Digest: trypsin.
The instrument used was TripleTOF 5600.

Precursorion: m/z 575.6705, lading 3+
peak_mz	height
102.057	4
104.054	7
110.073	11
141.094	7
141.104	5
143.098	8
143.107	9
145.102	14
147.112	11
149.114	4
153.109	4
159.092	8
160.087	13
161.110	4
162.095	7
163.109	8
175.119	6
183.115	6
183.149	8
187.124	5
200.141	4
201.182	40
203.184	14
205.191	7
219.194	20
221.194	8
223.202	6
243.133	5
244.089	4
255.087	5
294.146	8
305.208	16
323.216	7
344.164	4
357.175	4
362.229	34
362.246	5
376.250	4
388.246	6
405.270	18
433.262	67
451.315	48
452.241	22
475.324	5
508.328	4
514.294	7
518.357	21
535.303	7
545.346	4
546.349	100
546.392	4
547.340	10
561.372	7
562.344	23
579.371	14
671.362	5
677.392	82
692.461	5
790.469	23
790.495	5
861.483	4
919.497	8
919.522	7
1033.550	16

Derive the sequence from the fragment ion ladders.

From precursor m/z 575.6705 and charge 3+, the neutral mass comes to 1723.990 Da.

y series, read from the C-terminus, starting from water plus a proton (19.018):
y1 451.315: +432.297 = K(+304.21)
y2 579.371: +128.056 = Q
y3 692.461: +113.090 = L/I
Gap from the last y ion to MH+: 1032.54 = a stretch that the mass alone does not identify

b fragments, read from the N-terminus, starting with one proton (1.007):
b1 362.229: +361.222 = G with the terminal +304.21
b2 433.262: +71.033 = A
b3 546.349: +113.087 = L/I
b4 677.392: +131.043 = M
b5 790.469: +113.077 = L/I
b6 919.522: +129.053 = E
b7 1033.550: +114.028 = N
Whole peptide (MH+, less water) minus the last b ion: 673.44 = a stretch that the mass alone does not identify

The peptide matched here is [+304.2054]-GALMLENLQK[+304.2054]; its mass is calculated as 1724.012 Da. The mass differences alone cannot distinguish L from I.

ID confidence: near certain
Peak annotations: y1 (451.315); y2 (579.371); y3 (692.461); b1 (362.229); b2 (433.262); b3 (546.349); b4 (677.392); b5 (790.469); b6 (919.522); b7 (1033.550); y2-17 (562.344); a2 (405.270); a3 (518.357); int. LE (243.133); int. EN (244.089); int. LEN (357.175); immonium M (104.054); tag ion (305.208)